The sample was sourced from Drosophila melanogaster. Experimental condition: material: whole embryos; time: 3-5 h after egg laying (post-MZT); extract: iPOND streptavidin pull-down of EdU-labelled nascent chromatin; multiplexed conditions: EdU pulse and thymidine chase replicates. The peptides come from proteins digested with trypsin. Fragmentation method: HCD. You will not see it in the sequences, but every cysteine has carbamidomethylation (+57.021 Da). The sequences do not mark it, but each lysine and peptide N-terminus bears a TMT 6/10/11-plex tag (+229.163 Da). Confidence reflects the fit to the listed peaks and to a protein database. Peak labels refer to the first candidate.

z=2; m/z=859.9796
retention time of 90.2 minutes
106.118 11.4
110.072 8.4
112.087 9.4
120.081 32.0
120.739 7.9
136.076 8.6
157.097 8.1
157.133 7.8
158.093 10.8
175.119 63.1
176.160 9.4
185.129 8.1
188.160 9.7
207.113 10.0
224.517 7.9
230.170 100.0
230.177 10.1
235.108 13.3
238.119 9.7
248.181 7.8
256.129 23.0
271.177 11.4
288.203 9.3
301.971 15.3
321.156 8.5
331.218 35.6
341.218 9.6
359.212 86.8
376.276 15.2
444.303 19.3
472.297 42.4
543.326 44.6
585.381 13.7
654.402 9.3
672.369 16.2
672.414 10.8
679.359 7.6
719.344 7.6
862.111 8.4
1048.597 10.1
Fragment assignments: 112.087 [Imm-R-17], 120.081 [Imm-F], 157.133 [int(AI-28)], 158.093 [y1-17], 175.119 [y1], 185.129 [int(AI)], 207.113 [int(SF-28)], 230.170 [whole tag], 235.108 [int(SF)], 238.119 [int(PSA-18)], 256.129 [int(PSA)], 271.177 [y2-17], 288.203 [y2], 331.218 [a1], 359.212 [b1], 444.303 [a2], 472.297 [b2], 543.326 [y5], 585.381 [b3], 654.402 [b4-18], 672.369 [y6], 672.414 [b4]
First choice: ELISFLDEPSAIR (confidence 99%)
Modifications: only the fixed ones; Chemical formula: C75[13C]4H128N17[15N]O24; Intensity explained: 77%; Bond coverage: 8 of 12; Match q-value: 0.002; Order taken from the database: F5-D7, P9-A11